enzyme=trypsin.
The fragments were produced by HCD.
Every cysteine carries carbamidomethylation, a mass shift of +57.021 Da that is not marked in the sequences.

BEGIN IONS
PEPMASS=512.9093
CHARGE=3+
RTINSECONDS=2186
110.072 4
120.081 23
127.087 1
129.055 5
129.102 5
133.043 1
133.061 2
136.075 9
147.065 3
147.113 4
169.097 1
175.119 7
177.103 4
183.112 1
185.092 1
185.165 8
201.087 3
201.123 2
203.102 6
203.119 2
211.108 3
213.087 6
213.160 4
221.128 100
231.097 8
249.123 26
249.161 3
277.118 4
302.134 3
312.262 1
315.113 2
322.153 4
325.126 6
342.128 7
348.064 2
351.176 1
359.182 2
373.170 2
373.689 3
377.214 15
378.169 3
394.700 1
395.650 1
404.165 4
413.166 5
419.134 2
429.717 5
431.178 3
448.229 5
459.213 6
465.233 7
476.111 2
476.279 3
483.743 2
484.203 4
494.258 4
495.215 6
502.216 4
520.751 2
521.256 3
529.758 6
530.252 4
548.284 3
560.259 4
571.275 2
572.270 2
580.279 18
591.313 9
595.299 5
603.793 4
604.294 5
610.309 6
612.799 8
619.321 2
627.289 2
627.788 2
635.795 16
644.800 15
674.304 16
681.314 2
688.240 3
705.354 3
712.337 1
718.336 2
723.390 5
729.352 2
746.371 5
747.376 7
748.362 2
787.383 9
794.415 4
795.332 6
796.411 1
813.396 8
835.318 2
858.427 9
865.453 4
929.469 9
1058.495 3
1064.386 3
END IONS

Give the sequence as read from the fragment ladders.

Precursor (3+) at m/z 512.9093: neutral mass 1535.706 Da.

Start at 19.018 (water plus a proton) and follow the y series from the C-terminus:
y1 175.119: +156.101 = R
y2 322.153: +147.034 = M(+15.99)
y3 459.213: +137.060 = H
y4 560.259: +101.046 = T
y5 674.304: +114.045 = N
y6 787.383: +113.079 = L/I
y7 858.427: +71.044 = A
y8 929.469: +71.042 = A
y9 1058.495: +129.026 = E
MH+ minus the last y ion: 478.22 = a gap that this step does not resolve

b series, N-terminal residue first, counted from a proton (1.007):
b2 249.123: +248.116 = a gap, perhaps F + T
b3 378.169: +129.046 = E

From b 378.169, y 1058.495 and the neutral mass: 101.06 = T

From these steps alone: (248.116 Da)ETEAALNTHM[Oxidation]R. Leu and Ile weigh the same, so both are written L.

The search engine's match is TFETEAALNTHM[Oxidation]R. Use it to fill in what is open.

Gap 248.116 -> TF (248.116)
Peptide mass: 1535.704 Da (calculated).

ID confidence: 0.99
Fragment ions: 175.119: y1 | 322.153: y2 | 459.213: y3 | 560.259: y4 | 674.304: y5 | 787.383: y6 | 858.427: y7 | 429.717: y7^2 | 929.469: y8 | 465.233: y8^2 | 1058.495: y9 | 529.758: y9^2 | 580.279: y10^2 | 644.800: y11^2 | 718.336: y12^2 | 249.123: b2 | 378.169: b3 | 610.309: y5-CH4SO | 723.390: y6-CH4SO | 520.751: y9-H2O^2 | 548.284: y10-CH4SO^2 | 571.275: y10-H2O^2 | 612.799: y11-CH4SO^2 | 635.795: y11-H2O^2 | 221.128: a2 | 201.087: internal EA | 203.102: internal ET-CO | 213.087: internal ET-H2O | 231.097: internal ET | 277.118: internal FE | 302.134: internal TEA | 373.170: internal TEAA | 431.178: internal ETEA | 110.072: imm. H | 120.081: imm. F